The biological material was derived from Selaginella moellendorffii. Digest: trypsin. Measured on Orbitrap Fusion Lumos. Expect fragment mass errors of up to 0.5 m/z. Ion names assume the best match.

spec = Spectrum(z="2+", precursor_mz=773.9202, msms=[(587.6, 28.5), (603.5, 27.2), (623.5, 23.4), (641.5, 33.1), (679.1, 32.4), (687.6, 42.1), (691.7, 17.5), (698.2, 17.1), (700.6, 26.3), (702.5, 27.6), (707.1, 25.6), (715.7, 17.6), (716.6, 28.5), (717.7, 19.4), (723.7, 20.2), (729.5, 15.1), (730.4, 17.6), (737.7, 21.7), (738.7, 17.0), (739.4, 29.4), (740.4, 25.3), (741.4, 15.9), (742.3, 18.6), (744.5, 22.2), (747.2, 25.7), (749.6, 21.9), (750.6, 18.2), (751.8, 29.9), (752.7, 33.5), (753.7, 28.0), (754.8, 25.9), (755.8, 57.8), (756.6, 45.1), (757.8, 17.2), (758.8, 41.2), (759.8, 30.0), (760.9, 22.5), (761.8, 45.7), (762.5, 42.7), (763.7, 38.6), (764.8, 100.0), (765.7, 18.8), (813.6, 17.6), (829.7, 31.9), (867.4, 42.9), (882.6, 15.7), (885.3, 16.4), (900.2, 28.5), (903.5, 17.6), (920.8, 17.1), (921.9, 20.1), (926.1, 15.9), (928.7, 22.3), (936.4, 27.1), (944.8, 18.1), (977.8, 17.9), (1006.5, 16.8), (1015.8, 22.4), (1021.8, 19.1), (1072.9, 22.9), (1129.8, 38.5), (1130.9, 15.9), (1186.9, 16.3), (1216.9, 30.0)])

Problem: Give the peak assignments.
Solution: y5 (603.5); y6 (716.6); y15++ (723.7); prec-H2O++ (764.8); b10-H2O (813.6); y7 (829.7); y8 (928.7); y9 (1015.8); y10 (1072.9); y11 (1129.8); y11 M+1 (1130.9); y12 (1216.9)

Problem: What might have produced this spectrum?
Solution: TASASGGSVILEIDVK
ID confidence: confident, 99%
Not ruled out: -

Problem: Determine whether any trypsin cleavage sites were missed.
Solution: No.